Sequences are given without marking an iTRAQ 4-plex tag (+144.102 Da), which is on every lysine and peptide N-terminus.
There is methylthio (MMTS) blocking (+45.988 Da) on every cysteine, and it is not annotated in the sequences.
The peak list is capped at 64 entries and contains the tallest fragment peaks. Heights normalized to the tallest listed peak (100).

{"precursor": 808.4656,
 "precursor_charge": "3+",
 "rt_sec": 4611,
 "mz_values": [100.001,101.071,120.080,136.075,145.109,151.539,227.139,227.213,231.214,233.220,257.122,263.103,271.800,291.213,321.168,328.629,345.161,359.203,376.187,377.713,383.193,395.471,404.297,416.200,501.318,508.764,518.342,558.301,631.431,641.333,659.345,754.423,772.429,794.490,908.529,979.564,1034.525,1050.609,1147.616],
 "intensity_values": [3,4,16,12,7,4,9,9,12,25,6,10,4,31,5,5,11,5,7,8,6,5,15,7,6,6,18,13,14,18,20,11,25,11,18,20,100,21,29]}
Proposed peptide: VDQATLFDLILAANYLNIK (likely); VDQATIFDLILAANYLNIK (long shot)
I/L variants: identical fragment masses.
Neutral mass: 2422.375 Da
Marked peaks (top candidate):
- immonium Q, 101.071
- immonium F, 120.080
- immonium Y, 136.075
- whole tag, 145.109
- int(AAN), 257.122
- int(FD), 263.103
- y1, 291.213
- b2, 359.203
- int(LFD), 376.187
- y2, 404.297
- y3-NH3, 501.318
- y3, 518.342
- b4, 558.301
- y4, 631.431
- b5-H2O, 641.333
- b5, 659.345
- b6-H2O, 754.423
- b6, 772.429
- y5, 794.490
- y6, 908.529
- y7, 979.564
- b8, 1034.525
- y8, 1050.609
- b9, 1147.616

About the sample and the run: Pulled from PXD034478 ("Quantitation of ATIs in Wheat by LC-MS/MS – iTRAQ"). Species listed for the study: Triticum aestivum and Triticum turgidum subsp. durum. Experimental condition: material: wholemeal flour (grain); extract: total extractable protein (50% 1-propanol, Tris-HCl, DTT), tryptic peptides; itraq mix: control cultivar (114, 116) and ATI-silenced line (115, 117). Digested with trypsin. Run on Q Exactive HF.